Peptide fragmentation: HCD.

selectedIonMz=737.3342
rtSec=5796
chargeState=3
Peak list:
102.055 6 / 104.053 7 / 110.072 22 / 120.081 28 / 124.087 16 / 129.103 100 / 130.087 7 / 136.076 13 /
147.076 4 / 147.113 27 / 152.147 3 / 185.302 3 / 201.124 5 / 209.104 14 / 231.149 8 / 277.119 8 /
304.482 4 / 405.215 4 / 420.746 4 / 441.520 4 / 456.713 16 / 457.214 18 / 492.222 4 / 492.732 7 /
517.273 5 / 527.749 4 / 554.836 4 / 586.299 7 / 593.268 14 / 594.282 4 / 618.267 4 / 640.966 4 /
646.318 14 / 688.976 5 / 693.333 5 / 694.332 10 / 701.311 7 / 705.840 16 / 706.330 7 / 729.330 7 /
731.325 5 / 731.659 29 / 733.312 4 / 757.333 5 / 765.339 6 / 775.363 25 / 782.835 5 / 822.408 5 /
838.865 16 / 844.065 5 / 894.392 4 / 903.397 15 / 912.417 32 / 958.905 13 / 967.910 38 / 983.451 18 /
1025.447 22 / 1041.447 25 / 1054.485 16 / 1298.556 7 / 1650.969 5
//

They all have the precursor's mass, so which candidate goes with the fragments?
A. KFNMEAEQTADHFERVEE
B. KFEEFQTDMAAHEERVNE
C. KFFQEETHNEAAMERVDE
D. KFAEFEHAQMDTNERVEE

Choice B, KFEEFQTDMAAHEERVNE. The b and y ions that match come to 2 for A, 20 for B, 4 for C and 3 for D.

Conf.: 0.99
Fragment ions: Imm-E at 102.06 | Imm-M at 104.05 | Imm-H at 110.07 | Imm-F at 120.08 | internal AH at 209.10 | internal FE at 277.12 | b3 at 405.22 | y7^2 at 456.71 | y7^2 iso1 at 457.21 | y8^2 at 492.22 | y4 at 517.27 | y9^2 at 527.75 | y10^2 at 593.27 | y5 at 646.32 | y12^2 at 701.31 | parent-18^3 at 731.33 | parent-17^3 at 731.66 | y6-18 at 757.33 | y13^2 at 765.34 | y6 at 775.36 | b13^2 at 782.84 | y14^2 at 838.87 | y7-18 at 894.39 | y15^2 at 903.40 | y7 at 912.42 | y16-18^2 at 958.91 | y16^2 at 967.91 | y8 at 983.45 | b8 at 1025.45 | y17^2 at 1041.45 | y9 at 1054.49 | b11 at 1298.56